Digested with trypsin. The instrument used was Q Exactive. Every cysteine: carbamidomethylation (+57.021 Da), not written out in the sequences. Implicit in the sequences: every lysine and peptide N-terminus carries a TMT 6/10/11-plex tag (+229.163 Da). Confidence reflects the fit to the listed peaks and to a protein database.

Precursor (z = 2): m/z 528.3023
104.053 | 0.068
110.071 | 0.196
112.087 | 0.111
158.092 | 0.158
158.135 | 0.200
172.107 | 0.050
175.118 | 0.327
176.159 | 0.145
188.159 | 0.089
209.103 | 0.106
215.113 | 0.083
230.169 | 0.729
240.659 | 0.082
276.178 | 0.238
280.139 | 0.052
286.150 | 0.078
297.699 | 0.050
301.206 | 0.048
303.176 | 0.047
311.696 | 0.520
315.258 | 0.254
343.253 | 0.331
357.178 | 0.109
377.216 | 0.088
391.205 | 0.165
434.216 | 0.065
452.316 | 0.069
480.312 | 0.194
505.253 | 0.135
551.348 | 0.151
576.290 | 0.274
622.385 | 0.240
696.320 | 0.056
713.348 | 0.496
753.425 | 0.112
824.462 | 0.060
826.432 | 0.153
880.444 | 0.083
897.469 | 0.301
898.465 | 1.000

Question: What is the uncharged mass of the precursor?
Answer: The value is 1054.590 Da, the product of (m/z − 1.00728) and 2.

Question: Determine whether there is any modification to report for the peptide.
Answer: No, nothing to report.

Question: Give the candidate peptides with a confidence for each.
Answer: LHAAMAGR (confidence 0.99)

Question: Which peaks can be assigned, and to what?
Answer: {"y1": 175.118, "y3": 303.176, "y4": 434.216, "y5": 505.253, "y6": 576.290, "y7": 713.348, "y7++": 357.178, "b1": 343.253, "b2": 480.312, "b3": 551.348, "b4": 622.385, "b4++": 311.696, "b5": 753.425, "b5++": 377.216, "b6": 824.462, "y1-NH3": 158.092, "y2-NH3": 215.113, "y3-NH3": 286.150, "y6-NH3++": 280.139, "y7-NH3": 696.320, "a1": 315.258, "a2": 452.316, "internal-HA": 209.103, "Imm-M": 104.053, "Imm-H": 110.071, "Imm-R-NH3": 112.087, "intact tag": 230.169}

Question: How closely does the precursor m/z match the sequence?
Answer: Calc. m/z 528.3027, error -0.8 ppm.